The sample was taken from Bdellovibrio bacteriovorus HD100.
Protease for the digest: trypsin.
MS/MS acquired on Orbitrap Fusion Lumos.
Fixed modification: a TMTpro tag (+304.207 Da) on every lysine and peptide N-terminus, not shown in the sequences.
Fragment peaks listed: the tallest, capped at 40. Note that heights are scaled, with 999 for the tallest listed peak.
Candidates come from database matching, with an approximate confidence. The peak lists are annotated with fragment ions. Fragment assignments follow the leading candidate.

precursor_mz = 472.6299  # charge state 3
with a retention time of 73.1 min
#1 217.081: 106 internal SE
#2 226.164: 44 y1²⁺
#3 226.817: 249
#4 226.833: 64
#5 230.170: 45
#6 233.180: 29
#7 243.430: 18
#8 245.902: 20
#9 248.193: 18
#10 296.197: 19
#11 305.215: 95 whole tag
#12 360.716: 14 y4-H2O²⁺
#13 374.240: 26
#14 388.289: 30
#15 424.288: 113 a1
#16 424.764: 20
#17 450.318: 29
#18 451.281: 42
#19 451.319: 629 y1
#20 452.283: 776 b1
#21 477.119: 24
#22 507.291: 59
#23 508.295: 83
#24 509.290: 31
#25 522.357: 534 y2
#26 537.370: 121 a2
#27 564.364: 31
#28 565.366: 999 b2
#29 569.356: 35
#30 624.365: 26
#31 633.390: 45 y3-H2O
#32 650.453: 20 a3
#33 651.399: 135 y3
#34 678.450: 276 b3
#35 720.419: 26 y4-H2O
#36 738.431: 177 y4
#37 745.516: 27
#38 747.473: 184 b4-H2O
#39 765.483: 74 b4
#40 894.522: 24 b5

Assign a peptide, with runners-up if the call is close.
  FILSEAK (near certain)